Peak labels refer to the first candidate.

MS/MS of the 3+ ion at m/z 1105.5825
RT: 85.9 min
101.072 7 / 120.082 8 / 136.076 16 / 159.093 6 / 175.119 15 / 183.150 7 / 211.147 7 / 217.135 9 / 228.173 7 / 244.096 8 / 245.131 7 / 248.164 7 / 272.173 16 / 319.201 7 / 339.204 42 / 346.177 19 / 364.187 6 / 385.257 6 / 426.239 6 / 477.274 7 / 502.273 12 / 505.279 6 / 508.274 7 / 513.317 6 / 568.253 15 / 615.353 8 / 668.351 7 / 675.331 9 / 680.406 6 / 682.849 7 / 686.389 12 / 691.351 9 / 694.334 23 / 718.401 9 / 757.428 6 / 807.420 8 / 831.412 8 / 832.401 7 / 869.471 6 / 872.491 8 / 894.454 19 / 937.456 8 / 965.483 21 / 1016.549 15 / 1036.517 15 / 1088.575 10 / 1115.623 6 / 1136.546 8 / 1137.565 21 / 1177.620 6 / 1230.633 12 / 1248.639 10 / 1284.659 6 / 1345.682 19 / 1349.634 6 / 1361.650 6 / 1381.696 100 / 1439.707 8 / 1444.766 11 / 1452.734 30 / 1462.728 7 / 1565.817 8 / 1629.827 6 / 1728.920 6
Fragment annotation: y1 175.119; y3 508.274; y5 694.334; y6 807.420; y7 894.454; y8 965.483; y9 1036.517; y10 1137.565; y11 1284.659; y12 1381.696; y12++ 691.351; y13 1452.734; y14 1565.817; b3 364.187; b4 477.274; b7 718.401; b12 1177.620; b13 1248.639; b14 1345.682; b3-H2O 346.177; b9-H2O 872.491; b11-H2O 1088.575; b13-H2O 1230.633; internal PL-CO 183.150; internal PL 211.147; internal PF-CO 217.135; internal PF 245.131; internal PLQ 339.204; internal PLQYL 615.353; internal PLQYLA 686.389; imm. Q 101.072; imm. F 120.082; imm. Y 136.076; imm. W 159.093
Rank 1: YSIIVAATASEAAPLQYLAPFTAASIGEWFR [99%]
Modified residues: none; Molecular formula: C156H232N36O44; Share of listed intensity explained: 68%; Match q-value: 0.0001; From protein: ATP synthase subunit alpha, mitochondrial (ATP1, P07251); Protein positions: 265-295; Species: Saccharomyces cerevisiae; Observed mass: 3313.726 Da; Residues whose order the peaks leave open: Y1-I3, V5-A7, T8-A12, L15-Y17, G27-E28, W29-F30

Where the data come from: The biological material was derived from Saccharomyces cerevisiae. Conditions of this sample: material: mitochondria; genotype: wild type; method: Orbitrap Exploris 480, DDA positive mode. Proteins were digested with trypsin. Fragmentation technique: HCD.